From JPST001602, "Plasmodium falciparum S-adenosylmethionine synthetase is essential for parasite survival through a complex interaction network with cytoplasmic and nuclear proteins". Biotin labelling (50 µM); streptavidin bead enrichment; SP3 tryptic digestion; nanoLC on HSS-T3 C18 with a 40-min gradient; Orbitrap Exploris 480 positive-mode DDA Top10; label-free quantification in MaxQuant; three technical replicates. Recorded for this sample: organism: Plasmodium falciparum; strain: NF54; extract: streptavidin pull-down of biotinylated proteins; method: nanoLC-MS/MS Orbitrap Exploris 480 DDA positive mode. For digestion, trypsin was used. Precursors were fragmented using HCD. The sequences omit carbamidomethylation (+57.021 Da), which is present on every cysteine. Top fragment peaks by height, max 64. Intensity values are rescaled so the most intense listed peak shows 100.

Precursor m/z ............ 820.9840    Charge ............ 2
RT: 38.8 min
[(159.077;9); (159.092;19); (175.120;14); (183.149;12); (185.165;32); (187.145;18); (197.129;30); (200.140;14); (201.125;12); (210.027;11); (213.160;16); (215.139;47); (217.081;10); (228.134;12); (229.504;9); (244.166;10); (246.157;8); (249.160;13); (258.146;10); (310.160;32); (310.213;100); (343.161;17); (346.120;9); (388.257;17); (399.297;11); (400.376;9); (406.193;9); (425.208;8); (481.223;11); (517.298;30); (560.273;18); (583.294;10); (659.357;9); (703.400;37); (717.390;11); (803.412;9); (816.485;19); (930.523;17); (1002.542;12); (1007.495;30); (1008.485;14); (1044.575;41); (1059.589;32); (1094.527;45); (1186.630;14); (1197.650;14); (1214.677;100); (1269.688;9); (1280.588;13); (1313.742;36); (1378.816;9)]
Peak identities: 388.257 y(3) +LQK; 517.298 y(4) +E; 703.400 y(6) +SV; 816.485 y(7) +L; 930.523 y(8) +N; 1044.575 y(9) +N; 1214.677 y(11) +GL; 1313.742 y(12) +V; 215.139 b(2) +LT; 258.146 y(2)-NH3; 1197.650 y(11)-NH3; 197.129 b(2)-H2O; 310.213 b(3)-H2O; 187.145 a(2); 185.165 int(LV-CO); 200.140 int(LN-CO); 201.125 int(LS); 213.160 int(LV); 228.134 int(LN)
Possible peptides: {"LTLVGLNNLSVELQK": 0.99}
Chemical formula: C73H129N19O23
Calculated monoisotopic mass: 1639.9509 Da
Explained intensity: 57%
Backbone bonds with an ion: 9 of 14
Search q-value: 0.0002
Measured neutral mass: 1639.953 Da
Order not fixed by the main ion series: L1-T2, G5-L6, S10-V11, L13-K15